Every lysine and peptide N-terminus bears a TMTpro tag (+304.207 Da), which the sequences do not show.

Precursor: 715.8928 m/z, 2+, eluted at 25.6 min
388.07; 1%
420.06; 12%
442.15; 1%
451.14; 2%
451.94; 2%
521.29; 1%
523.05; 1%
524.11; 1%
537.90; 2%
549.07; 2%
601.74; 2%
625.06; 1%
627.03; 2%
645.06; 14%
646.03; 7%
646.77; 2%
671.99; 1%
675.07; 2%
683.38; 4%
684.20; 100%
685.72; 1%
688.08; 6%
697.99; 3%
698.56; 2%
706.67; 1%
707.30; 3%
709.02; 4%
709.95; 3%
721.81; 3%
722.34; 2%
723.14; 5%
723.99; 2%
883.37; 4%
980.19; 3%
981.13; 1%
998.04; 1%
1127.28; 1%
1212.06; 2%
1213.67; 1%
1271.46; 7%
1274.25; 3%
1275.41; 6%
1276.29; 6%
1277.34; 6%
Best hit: M[Oxidation]AADPSSK (probable, 90%)
Formula: C48[13C]14H105N11[15N]4O20S
Monoisotopic mass: 1429.7732 Da
Mass error: -1.5 ppm
Measured neutral mass: 1429.771 Da
Peak assignments:
388.07; 1% "unassigned"
420.06; 12% "unassigned"
442.15; 1% "unassigned"
451.14; 2% "y1"
451.94; 2% "unassigned"
521.29; 1% "unassigned"
523.05; 1% "unassigned"
524.11; 1% "unassigned"
537.90; 2% "unassigned"
549.07; 2% "unassigned"
601.74; 2% "unassigned"
625.06; 1% "unassigned"
627.03; 2% "unassigned"
645.06; 14% "unassigned"
646.03; 7% "unassigned"
646.77; 2% "unassigned"
671.99; 1% "unassigned"
675.07; 2% "unassigned"
683.38; 4% "unassigned"
684.20; 100% "unassigned"
685.72; 1% "unassigned"
688.08; 6% "unassigned"
697.99; 3% "unassigned"
698.56; 2% "unassigned"
706.67; 1% "unassigned"
707.30; 3% "unassigned"
709.02; 4% "b4"
709.95; 3% "unassigned"
721.81; 3% "unassigned"
722.34; 2% "unassigned"
723.14; 5% "unassigned"
723.99; 2% "unassigned"
883.37; 4% "unassigned"
980.19; 3% "b7"
981.13; 1% "b7 13C"
998.04; 1% "unassigned"
1127.28; 1% "unassigned"
1212.06; 2% "unassigned"
1213.67; 1% "unassigned"
1271.46; 7% "unassigned"
1274.25; 3% "unassigned"
1275.41; 6% "unassigned"
1276.29; 6% "unassigned"
1277.34; 6% "unassigned"

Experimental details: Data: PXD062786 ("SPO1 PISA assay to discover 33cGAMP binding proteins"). The sample originates from Bacillus phage SPO1. Experimental condition: material: phage-infected cell lysate; extract: soluble protein after heat treatment (PISA); multiplexed conditions: buffer control, 3′3′-cGAMP 200 µM, 3′3′-cGG 200 µM; heat gradient 48–58 °C. The proteins had been digested by trypsin. Which instrument and fragmentation? Orbitrap Eclipse and CID. Fragment tolerance: 0.5 m/z.